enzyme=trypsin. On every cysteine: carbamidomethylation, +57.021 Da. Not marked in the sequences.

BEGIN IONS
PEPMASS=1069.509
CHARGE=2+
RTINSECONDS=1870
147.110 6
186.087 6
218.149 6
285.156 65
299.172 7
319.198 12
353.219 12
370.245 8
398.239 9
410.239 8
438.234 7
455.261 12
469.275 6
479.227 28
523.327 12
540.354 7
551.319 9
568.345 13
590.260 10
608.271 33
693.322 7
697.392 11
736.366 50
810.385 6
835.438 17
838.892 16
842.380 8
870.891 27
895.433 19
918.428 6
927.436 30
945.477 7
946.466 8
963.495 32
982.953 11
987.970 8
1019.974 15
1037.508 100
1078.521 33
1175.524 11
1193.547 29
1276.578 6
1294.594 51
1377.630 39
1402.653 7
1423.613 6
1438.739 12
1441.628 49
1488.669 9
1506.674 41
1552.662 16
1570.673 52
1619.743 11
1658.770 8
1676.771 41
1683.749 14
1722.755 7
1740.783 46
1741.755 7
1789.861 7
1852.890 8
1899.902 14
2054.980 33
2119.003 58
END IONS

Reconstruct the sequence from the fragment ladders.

Taking the precursor at m/z 1069.509 with its charge of 2+, we get a neutral mass of 2137.003 Da.

For the y series, read from the C-terminus and start from water plus a proton (19.018):
y2 218.149: +199.131 = maybe A + K; order not shown
y3 319.198: +101.049 = T
y4 479.227: +160.029 = C(+57.02)
y5 608.271: +129.044 = E
y6 736.366: +128.095 = K
y7 835.438: +99.072 = V
y8 963.495: +128.057 = Q
y9 1078.521: +115.026 = D
y10 1193.547: +115.026 = D
y11 1294.594: +101.047 = T
y12 1441.628: +147.034 = M(+15.99)
y13 1570.673: +129.045 = E
y14 1683.749: +113.076 = L/I
y15 1740.783: +57.034 = G
Delta (MH+ - last y): 397.23 = an unresolved gap

b series read N-terminus first; origin at a proton (1.007):
b 285.156: +284.149 = maybe Q + R; order not shown
b 398.239: +113.083 = L/I
b 455.261: +57.022 = G
b 568.345: +113.084 = L/I
b 697.392: +129.047 = E
b 945.477: +248.085 = maybe M(+15.99) + T; order not shown
b 1175.524: +230.047 = a gap consistent with D + D
b 1402.653: +227.129 = maybe A + R, or L/I + N, or Q + V; order not shown

Partial sequence: [284.149 Da]LGLEM[Oxidation]TDDQVKECT[199.131 Da]. L is written for L/I.

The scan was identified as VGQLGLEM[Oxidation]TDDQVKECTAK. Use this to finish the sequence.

284.149 Da is VGQ, whose residues add up to 284.148.
199.131 Da is AK, whose residues add up to 199.132.
Whole peptide: calculated 2137.003 Da, measured 2137.003.

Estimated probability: 0.99
Peak assignments:
ion	m/z
int GQ	186.087
y(2)	218.149
b(3)	285.156
int GQL	299.172
y(3)	319.198
a(4)	370.245
b(4)	398.239
b(5)-NH3	438.234
b(5)	455.261
y(4)	479.227
a(6)	540.354
b(6)-NH3	551.319
b(6)	568.345
y(5)-H2O	590.260
y(5)	608.271
b(7)	697.392
y(6)	736.366
y(14)-CH4SO++	810.385
y(7)	835.438
y(15)-CH4SO++	838.892
y(14)++	842.380
y(15)++	870.891
y(16)-CH4SO++	895.433
y(16)-H2O++	918.428
y(16)++	927.436
b(9)	945.477
y(8)-NH3	946.466
y(8)	963.495
y(17)-NH3++	982.953
y(18)-CH4SO++	987.970
y(18)++	1019.974
p-CH4SO++	1037.508
y(9)	1078.521
b(11)	1175.524
y(10)	1193.547
y(11)-H2O	1276.578
y(11)	1294.594
y(12)-CH4SO	1377.630
b(13)	1402.653
y(12)-H2O	1423.613
y(12)	1441.628
y(13)-CH4SO	1506.674
y(13)-H2O	1552.662
y(13)	1570.673
y(15)-CH4SO	1676.771
y(14)	1683.749
y(15)-H2O	1722.755
y(15)	1740.783
y(16)-CH4SO	1789.861